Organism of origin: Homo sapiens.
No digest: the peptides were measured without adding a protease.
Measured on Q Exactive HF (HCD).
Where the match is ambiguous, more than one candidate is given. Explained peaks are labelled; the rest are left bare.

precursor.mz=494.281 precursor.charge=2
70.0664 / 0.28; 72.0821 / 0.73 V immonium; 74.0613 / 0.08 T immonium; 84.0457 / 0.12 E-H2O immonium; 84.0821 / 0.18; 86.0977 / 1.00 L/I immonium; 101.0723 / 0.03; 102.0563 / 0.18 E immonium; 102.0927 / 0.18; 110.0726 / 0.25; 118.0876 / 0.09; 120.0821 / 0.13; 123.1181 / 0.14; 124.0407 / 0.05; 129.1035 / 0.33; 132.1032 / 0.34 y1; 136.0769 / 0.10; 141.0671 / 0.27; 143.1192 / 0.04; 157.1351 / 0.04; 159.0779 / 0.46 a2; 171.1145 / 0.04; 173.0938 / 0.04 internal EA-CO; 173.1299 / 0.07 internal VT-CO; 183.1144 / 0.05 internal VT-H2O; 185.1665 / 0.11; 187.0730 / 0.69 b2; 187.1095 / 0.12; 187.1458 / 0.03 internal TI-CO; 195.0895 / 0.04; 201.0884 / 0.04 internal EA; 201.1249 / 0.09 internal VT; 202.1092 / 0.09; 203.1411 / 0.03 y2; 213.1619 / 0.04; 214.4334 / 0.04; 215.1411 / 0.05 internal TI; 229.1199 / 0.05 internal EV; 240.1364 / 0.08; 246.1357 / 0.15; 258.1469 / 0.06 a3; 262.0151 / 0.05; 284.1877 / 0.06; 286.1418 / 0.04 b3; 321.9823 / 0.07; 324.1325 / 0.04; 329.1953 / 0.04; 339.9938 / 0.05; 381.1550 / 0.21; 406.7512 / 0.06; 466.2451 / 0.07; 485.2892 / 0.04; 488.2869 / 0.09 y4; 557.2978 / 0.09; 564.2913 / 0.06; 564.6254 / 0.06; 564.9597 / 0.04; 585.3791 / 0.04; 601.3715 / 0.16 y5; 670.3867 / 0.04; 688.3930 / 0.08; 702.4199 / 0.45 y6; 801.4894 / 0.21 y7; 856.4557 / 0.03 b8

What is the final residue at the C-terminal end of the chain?
L/I (leucine or isoleucine).

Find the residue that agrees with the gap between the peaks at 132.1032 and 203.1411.
Gap of 71.0379 observed, consistent with residue mass 71.0371 for alanine (A).

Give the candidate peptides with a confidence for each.
GEVTIREAL 99%

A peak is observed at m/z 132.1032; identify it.
That's y1 at m/z 132.1032, in other words the last residue (L), charge 1+.